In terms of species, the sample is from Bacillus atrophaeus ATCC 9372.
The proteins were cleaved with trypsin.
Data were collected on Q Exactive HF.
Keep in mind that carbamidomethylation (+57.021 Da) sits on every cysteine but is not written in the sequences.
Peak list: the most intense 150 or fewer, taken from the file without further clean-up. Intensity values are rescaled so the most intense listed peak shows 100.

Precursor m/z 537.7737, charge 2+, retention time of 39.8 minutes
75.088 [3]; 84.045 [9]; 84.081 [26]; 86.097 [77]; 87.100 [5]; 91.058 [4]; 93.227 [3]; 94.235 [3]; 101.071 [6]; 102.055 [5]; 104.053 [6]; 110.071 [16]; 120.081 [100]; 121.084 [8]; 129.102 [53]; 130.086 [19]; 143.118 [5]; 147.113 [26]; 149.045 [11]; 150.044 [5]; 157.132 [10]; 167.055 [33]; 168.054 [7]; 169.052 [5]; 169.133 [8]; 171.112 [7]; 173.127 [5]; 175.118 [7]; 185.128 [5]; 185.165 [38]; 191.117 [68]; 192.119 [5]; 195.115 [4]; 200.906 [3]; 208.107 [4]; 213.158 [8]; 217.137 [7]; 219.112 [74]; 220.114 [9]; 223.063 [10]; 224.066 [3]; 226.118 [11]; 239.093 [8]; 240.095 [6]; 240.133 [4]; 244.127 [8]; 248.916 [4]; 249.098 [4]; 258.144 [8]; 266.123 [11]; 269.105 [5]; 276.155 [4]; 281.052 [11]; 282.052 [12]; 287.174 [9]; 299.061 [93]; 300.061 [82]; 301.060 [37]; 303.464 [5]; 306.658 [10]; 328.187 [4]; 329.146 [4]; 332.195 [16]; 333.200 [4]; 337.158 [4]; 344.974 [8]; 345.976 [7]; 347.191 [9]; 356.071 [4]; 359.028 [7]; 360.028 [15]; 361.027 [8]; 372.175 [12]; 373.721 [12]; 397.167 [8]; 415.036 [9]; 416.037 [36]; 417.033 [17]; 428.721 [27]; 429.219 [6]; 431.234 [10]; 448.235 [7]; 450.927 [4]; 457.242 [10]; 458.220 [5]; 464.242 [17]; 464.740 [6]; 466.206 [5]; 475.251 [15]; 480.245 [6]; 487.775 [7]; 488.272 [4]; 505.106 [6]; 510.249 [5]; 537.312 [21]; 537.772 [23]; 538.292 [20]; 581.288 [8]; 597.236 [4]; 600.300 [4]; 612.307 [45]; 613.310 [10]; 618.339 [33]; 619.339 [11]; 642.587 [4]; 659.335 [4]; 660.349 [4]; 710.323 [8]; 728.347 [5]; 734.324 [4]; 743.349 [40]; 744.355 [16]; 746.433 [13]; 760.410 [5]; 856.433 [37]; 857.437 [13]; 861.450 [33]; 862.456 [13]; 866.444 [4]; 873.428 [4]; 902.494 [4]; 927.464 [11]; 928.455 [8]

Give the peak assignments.
imm. E-H2O	84.045
imm. K-NH3	84.081
imm. L/I	86.097
imm. L/I M+1	87.100
imm. Q	101.071
imm. E	102.055
imm. M	104.053
imm. H	110.071
imm. F	120.081
imm. F M+1	121.084
y1-H2O	129.102
y1-NH3	130.086
y1	147.113
internal AL-CO	157.132
internal AL	185.128
a2	191.117
a2 M+1	192.119
b2	219.112
b2 M+1	220.114
y2-H2O	258.144
internal HQ	266.123
internal MH	269.105
y2	276.155
y5^2	306.658
internal QAE	329.146
b3	332.195
b3 M+1	333.200
y3	347.191
y6^2	372.175
internal MHQ	397.167
y7^2	428.721
y7^2 M+1	429.219
y4-H2O	457.242
y4-NH3	458.220
y8^2	464.242
y8^2 M+1	464.740
internal HQAE	466.206
y4	475.251
internal LMHQ	510.249
p^2	537.772
b5	600.300
y5	612.307
y5 M+1	613.310
b6	728.347
y6	743.349
y6 M+1	744.355
y7	856.433
y7 M+1	857.437
y8	927.464

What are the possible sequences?
FALMHQAEK
Probability: 99%

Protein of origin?
Dipeptide ABC transporter (Dipeptide-binding lipoprotein) (BATR1942_04165, A0ABM5LVM4), residues 490 to 498.

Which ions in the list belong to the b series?
b2, b3, b5 and b6.